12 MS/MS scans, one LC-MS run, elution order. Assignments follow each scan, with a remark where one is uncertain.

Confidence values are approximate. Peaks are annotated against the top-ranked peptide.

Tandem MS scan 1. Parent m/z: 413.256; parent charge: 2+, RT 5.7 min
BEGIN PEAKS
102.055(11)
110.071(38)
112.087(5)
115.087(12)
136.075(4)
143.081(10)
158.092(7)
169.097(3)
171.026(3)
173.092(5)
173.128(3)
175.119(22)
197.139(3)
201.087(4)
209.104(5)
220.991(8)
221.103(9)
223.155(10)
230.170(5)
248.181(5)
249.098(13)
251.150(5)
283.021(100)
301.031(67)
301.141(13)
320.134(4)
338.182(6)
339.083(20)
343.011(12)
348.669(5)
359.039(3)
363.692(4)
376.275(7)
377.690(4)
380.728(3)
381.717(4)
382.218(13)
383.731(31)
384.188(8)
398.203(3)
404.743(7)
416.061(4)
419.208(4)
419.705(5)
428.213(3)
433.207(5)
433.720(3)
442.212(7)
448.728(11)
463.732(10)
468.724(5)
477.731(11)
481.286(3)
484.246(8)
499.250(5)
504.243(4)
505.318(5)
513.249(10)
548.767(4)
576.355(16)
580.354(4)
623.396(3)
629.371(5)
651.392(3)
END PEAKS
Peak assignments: none made
Best match: unknown

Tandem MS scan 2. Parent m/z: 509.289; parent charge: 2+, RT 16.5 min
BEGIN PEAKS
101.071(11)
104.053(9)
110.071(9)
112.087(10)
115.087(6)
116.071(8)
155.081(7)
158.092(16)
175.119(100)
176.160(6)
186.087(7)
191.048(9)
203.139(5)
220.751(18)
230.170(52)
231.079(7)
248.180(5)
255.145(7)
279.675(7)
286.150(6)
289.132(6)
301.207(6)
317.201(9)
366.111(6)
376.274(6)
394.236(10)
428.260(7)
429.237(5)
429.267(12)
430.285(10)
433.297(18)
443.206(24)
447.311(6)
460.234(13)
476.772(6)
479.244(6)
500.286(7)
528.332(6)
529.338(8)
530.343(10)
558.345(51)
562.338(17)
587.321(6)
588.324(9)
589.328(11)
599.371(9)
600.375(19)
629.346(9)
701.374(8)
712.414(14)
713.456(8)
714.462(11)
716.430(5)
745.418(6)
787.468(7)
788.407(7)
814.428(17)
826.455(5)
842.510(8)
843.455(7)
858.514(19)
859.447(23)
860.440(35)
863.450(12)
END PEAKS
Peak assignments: 175.119 is y1 | 460.234 is y4 | 701.374 is y6 | 317.201 is b1 | 430.285 is b2 | 558.345 is b3 | 712.414 is b5 | 843.455 is b6 | 158.092 is y1-NH3 | 289.132 is y2-NH3 | 443.206 is y4-NH3 | 530.343 is a3 | 500.286 is p-H2O++ | 101.071 is Q immonium | 104.053 is M immonium | 112.087 is R-NH3 immonium | 230.170 is cleaved tag
Best match: [TMT6plex]-SLQPGMR
Match probability: 0.55
Other candidates: none found

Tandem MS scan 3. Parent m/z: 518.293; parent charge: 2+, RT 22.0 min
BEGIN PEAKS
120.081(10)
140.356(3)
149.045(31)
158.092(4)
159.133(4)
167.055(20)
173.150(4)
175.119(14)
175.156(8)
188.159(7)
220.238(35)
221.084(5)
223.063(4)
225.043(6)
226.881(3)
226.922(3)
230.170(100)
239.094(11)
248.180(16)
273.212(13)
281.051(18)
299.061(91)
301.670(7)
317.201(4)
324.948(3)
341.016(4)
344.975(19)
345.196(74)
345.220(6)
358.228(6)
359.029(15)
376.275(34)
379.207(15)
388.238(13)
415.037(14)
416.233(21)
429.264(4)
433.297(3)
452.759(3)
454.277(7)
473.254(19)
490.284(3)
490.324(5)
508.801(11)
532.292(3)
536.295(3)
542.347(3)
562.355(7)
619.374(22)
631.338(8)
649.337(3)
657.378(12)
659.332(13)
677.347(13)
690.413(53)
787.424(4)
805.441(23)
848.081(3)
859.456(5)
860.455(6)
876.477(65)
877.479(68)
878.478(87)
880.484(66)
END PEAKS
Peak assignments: 175.119 is y1 | 379.207 is y3 | 358.228 is b1 | 429.264 is b2 | 542.347 is b3 | 657.378 is b4 | 158.092 is y1-NH3 | 120.081 is F immonium | 230.170 is cleaved tag
Best match: [TMT6plex]-QAIDGFR
Match probability: 0.45
Other candidates: none found

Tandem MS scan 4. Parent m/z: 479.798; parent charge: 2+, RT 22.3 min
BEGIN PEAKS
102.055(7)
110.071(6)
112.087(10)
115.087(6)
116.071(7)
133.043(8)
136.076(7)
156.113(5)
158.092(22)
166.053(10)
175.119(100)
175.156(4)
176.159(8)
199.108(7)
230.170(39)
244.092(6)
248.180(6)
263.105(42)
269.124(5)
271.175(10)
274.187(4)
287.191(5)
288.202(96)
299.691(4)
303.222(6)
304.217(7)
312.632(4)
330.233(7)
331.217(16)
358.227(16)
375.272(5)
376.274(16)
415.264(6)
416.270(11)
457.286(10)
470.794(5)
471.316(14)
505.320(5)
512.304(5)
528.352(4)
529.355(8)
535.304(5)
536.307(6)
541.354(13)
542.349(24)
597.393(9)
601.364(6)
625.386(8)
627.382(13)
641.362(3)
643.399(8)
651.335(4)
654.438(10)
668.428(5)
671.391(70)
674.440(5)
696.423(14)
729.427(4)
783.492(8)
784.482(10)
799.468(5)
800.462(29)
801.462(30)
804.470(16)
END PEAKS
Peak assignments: 175.119 is y1 | 288.202 is y2 | 471.316 is b3 | 542.349 is b4 | 671.391 is b5 | 784.482 is b6 | 158.092 is y1-NH3 | 271.175 is y2-NH3 | 641.362 is y6-NH3 | 643.399 is a5 | 470.794 is p-H2O++ | 102.055 is E immonium | 112.087 is R-NH3 immonium | 230.170 is cleaved tag
Best match: [TMT6plex]-AAVAELR
Match probability: 0.35
Other candidates: none found

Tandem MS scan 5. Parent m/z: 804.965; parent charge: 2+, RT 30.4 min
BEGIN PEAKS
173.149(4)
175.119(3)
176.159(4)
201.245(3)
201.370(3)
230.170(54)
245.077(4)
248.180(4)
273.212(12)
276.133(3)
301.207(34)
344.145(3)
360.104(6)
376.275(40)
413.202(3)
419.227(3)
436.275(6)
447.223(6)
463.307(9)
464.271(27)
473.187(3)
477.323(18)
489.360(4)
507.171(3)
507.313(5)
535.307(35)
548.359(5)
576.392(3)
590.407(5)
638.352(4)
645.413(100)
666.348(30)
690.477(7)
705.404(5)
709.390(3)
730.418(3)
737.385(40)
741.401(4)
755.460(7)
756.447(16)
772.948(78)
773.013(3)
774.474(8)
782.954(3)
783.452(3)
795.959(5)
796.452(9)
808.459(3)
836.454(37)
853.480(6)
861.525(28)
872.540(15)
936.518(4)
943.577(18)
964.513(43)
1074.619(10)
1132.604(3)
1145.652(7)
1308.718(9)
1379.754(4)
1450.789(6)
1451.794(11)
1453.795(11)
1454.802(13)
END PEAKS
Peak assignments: 376.275 is y1 | 477.323 is y2 | 548.359 is y3 | 645.413 is y4 | 872.540 is y6 | 943.577 is y7 | 1074.619 is y8 | 1145.652 is y9 | 1308.718 is y10 | 301.207 is b1 | 464.271 is b2 | 535.307 is b3 | 666.348 is b4 | 737.385 is b5 | 836.454 is b6 | 964.513 is b7 | 1132.604 is b9 | 755.460 is y5-H2O | 756.447 is y5-NH3 | 273.212 is a1 | 436.275 is a2 | 507.313 is a3 | 638.352 is a4 | 709.390 is a5 | 808.459 is a6 | 936.518 is a7 | 795.959 is p-H2O++ | 796.452 is p-NH3++ | 230.170 is cleaved tag
Best match: [TMT6plex]-AYAMAVQPATK[TMT6plex]
Match probability: 0.99
Other candidates: none found
Elemental formula: C67[13C]8H123N15[15N]2O19S | Calculated monoisotopic mass: 1607.9111 Da | Order not fixed by the main ion series: none

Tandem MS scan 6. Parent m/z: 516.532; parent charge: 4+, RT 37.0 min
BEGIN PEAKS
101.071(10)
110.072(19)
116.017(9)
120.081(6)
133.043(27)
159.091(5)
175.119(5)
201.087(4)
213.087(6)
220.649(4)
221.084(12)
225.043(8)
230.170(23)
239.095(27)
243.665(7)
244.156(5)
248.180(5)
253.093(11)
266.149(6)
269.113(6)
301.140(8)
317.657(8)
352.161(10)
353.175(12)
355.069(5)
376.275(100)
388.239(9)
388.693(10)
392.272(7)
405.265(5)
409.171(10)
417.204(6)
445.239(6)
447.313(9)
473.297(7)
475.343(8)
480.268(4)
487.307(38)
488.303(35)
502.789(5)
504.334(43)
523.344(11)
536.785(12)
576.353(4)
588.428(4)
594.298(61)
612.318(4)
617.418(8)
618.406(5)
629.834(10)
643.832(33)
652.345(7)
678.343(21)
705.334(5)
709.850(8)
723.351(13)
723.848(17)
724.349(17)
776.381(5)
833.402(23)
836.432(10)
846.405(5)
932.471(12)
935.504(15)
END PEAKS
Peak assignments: 376.275 is y1 | 504.334 is y2 | 617.418 is y3 | 480.268 is b2 | 723.351 is b4 | 836.432 is b5 | 935.504 is b6 | 536.785 is b7++ | 594.298 is b8++ | 643.832 is b9++ | 723.848 is b10++ | 487.307 is y2-NH3 | 244.156 is y2-NH3++ | 705.334 is b4-H2O | 253.093 is int HD | 352.161 is int VHD | 101.071 is Q immonium | 110.072 is H immonium | 133.043 is C(cam) immonium | 230.170 is cleaved tag | 724.349 is b10++ M+1
Best match: [TMT6plex]-SYDQIVHDVC[Carbamidomethyl]LQK[TMT6plex]
Match probability: 0.99
Other candidates: none found
Elemental formula: C85[13C]8H149N21[15N]2O27S | Calculated monoisotopic mass: 2062.0923 Da | Order not fixed by the main ion series: S1-Y2, D3-Q4

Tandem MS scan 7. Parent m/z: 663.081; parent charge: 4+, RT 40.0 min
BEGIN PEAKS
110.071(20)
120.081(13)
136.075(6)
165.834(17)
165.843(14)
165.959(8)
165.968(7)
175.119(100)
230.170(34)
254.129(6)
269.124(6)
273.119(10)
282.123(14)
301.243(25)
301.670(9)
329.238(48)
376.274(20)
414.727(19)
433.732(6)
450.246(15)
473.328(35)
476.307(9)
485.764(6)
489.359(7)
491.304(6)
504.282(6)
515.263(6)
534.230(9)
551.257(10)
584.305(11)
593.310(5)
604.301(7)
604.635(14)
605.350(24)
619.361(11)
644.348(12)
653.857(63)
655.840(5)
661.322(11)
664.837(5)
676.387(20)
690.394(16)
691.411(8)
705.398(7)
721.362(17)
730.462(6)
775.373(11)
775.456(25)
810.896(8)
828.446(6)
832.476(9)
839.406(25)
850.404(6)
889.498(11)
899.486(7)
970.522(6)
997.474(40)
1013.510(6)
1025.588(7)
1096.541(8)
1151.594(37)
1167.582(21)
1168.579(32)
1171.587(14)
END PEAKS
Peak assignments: 175.119 is y1 | 839.406 is y7 | 604.301 is y10++ | 661.322 is y11++ | 775.373 is y13++ | 810.896 is y14++ | 644.348 is b4 | 515.263 is b7++ | 664.837 is b10++ | 110.071 is H immonium | 120.081 is F immonium | 136.075 is Y immonium | 230.170 is cleaved tag
Best match: [TMT6plex]-AIDDFTHAIDNRPDPVSYMSR
Match probability: 0.90
Other candidates: none found
Elemental formula: C112[13C]4H178N31[15N]O37S | Calculated monoisotopic mass: 2648.2856 Da | Order not fixed by the main ion series: A1-D4, F5-H7, I9-D10, R12-D14, P15-S20
Probably co-isolated: [TMT6plex]-VFEAVGGFDR, 2+, precursor 663.36. Ions: 476.307 is b2 | 551.257 is y5 | 605.350 is b3 | 676.387 is b4 | 721.362 is y7 | 775.456 is b5 | 832.476 is b6 | 850.404 is y8 | 889.498 is b7 | 997.474 is y9 | 1151.594 is b9

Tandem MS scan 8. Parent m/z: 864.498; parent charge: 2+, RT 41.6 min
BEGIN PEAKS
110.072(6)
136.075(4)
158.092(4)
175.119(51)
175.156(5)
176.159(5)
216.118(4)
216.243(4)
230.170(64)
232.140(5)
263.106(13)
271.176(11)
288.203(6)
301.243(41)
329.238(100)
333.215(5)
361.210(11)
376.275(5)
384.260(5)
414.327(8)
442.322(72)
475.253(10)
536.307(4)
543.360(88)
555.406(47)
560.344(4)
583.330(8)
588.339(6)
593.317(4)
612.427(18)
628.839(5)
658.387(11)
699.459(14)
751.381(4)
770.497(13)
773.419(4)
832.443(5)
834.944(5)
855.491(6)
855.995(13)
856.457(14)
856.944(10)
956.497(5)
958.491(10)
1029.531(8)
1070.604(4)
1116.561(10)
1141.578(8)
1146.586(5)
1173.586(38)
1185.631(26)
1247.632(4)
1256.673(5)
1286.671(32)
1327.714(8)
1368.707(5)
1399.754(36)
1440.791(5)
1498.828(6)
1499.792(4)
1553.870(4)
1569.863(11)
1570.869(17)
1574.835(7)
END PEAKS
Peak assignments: 175.119 is y1 | 288.203 is y2 | 543.360 is y5 | 658.387 is y6 | 958.491 is y9 | 1029.531 is y10 | 1116.561 is y11 | 1173.586 is y12 | 1286.671 is y13 | 1399.754 is y14 | 329.238 is b1 | 442.322 is b2 | 555.406 is b3 | 612.427 is b4 | 699.459 is b5 | 770.497 is b6 | 1070.604 is b9 | 1185.631 is b10 | 1256.673 is b11 | 1327.714 is b12 | 1440.791 is b13 | 1553.870 is b14 | 158.092 is y1-NH3 | 271.176 is y2-NH3 | 384.260 is y3-NH3 | 301.243 is a1 | 414.327 is a2 | 855.491 is p-H2O++ | 230.170 is cleaved tag
Best match: [TMT6plex]-VILGSAGNEDAAILR
Match probability: 0.99
Other candidates: none found
Elemental formula: C72[13C]4H131N20[15N]O24 | Calculated monoisotopic mass: 1726.9780 Da | Order not fixed by the main ion series: G7-E9

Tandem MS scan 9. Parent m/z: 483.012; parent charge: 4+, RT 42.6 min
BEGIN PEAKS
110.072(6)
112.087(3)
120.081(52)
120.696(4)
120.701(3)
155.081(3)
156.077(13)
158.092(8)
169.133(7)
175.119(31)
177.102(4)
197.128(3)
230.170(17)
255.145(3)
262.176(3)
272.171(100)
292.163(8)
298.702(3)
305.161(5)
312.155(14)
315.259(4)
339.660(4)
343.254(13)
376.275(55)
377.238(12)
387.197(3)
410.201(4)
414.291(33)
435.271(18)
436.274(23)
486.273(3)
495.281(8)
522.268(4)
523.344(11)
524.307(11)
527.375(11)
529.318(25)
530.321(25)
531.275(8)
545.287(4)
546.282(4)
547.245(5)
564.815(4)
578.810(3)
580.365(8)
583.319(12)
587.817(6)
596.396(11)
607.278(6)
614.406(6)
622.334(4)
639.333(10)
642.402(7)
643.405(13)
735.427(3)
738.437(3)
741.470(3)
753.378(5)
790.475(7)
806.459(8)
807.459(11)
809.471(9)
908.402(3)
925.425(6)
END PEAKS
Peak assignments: none made
Best match: no peptide assigned

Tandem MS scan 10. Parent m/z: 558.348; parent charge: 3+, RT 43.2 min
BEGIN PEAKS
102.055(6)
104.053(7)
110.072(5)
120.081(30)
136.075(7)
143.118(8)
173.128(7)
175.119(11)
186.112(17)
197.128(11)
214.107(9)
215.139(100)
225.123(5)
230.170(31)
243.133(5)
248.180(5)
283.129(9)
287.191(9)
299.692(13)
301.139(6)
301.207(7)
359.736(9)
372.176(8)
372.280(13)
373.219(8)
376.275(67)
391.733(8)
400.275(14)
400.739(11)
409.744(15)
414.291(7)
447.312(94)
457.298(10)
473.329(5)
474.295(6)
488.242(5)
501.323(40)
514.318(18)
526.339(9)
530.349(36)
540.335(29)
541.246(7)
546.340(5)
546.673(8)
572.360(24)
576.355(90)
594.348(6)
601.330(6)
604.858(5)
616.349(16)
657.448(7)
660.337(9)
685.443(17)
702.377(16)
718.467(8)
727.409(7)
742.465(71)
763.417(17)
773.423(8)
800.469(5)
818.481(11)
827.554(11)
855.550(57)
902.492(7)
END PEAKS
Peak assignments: 376.275 is y1 | 818.481 is y5 | 409.744 is y5++ | 400.275 is b2 | 501.323 is b3 | 742.465 is b5 | 855.550 is b6 | 616.349 is y3-H2O | 800.469 is y5-H2O | 400.739 is y5-H2O++ | 514.318 is y7-NH3++ | 372.280 is a2 | 473.329 is a3 | 827.554 is a6 | 372.176 is int LEE | 102.055 is E immonium | 230.170 is cleaved tag
Best match: [TMT6plex]-LGTQLLALEEK[TMT6plex]
Match probability: 0.45
Other candidates: none found

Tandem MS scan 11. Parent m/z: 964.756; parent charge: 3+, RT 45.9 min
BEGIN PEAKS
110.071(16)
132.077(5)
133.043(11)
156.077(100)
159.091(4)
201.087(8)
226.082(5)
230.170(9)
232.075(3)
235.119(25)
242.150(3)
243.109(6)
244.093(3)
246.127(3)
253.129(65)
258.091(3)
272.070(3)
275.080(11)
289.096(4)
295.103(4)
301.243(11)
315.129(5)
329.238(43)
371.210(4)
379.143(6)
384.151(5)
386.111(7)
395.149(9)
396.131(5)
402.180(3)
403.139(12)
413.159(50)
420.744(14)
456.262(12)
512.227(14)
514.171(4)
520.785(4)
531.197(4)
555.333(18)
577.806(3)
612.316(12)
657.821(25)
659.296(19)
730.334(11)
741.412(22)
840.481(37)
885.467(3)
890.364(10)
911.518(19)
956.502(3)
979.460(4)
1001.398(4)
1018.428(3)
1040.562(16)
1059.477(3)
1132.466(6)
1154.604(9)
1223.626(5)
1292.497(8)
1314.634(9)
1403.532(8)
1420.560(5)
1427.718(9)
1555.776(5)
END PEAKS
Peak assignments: none made
Best match: no peptide assigned

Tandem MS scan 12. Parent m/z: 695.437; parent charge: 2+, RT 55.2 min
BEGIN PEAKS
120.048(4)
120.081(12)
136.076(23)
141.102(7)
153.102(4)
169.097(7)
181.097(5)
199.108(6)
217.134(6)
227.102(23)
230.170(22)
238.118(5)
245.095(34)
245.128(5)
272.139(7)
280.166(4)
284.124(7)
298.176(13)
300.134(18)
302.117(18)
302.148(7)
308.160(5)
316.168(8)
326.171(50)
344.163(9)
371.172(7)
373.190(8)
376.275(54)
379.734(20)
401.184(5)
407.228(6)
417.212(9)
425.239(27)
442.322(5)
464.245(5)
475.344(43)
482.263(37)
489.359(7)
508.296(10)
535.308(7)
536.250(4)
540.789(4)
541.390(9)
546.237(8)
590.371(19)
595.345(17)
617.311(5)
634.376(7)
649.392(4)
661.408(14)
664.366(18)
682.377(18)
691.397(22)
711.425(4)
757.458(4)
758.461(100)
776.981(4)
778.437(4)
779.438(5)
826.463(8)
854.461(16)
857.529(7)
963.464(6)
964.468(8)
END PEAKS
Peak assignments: none made
Best match: not identified

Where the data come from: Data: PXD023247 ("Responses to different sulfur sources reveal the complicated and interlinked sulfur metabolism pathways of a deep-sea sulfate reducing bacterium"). Species: Oceanidesulfovibrio marinus. Sample details: run type: fraction series; strain: CS1; material: cells. Digest: trypsin. Tandem mass spectra were obtained on Q Exactive Plus by means of HCD fragmentation.